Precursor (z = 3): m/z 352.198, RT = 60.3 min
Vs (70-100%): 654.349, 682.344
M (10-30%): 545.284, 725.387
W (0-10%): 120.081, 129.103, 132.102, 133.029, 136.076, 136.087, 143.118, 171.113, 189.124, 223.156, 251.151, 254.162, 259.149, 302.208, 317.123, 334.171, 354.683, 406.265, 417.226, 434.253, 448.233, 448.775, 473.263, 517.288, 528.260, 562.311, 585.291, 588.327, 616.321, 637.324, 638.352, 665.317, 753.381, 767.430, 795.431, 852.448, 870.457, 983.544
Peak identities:
y1: 132.102
y2: 189.124
y3: 302.208
y8: 983.544
b5: 616.321
b6: 753.381
y2-H2O: 171.113
a5: 588.327
a6: 725.387
Imm-Y: 136.076
Best match: APRYQHIGL
Confidence in the match: 90%
Could also be: -
Calculated monoisotopic mass: 1053.5720 Da
Matched intensity: 19%
Backbone bonds with an ion: 5 of 8
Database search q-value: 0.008
Organism: Homo sapiens
Residues the ladder does not order: P2-Q5

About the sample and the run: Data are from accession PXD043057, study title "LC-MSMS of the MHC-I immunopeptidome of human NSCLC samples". The sample analysed here came from Homo sapiens. Experimental condition: material: lung tumor tissue; clinical group: non-small cell lung carcinoma; extract: MHC class I immunoprecipitation (W6/32), eluted peptides. The peptides went into the measurement without being digested by a protease. Spectrometer: orbitrap.